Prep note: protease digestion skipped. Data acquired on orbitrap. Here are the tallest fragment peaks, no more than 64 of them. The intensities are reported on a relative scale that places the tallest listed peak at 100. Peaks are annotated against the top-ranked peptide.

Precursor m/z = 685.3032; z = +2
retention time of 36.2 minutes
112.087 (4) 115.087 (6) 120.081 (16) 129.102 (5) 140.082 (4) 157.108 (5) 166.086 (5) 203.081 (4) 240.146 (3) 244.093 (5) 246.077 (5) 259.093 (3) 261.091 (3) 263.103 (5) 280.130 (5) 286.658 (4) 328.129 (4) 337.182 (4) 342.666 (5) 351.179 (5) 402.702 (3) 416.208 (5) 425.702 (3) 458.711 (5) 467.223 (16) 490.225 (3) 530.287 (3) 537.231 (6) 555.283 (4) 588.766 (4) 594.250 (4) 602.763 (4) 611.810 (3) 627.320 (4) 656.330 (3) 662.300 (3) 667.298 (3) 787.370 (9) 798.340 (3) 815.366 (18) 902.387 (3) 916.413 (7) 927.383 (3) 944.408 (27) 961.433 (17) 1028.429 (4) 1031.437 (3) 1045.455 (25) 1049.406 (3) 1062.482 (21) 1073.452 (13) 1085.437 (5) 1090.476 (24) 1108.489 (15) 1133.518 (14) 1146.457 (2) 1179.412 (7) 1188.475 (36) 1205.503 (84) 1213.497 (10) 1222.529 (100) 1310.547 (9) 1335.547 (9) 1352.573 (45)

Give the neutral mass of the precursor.
1368.592 Da; that is (m/z − 1.00728) times 2.

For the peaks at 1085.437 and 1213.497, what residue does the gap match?
Delta = 128.060; match: glutamine (Q) (residue mass 128.059).

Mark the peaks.
166.09 → y1
280.13 → y2
1085.44 → y8
1213.50 → y9
416.21 → b3
351.18 → b5++
961.43 → b7
1090.48 → b8
602.76 → b9++
263.10 → y2-NH3
555.28 → b4-NH3
342.67 → b5-NH3++
815.37 → b6-NH3
944.41 → b7-NH3
1073.45 → b8-NH3
537.23 → b8-NH3++
594.25 → b9-NH3++
1062.48 → a8
112.09 → immonium R-NH3
120.08 → immonium F

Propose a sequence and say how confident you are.
RQMREMEENF, 0.99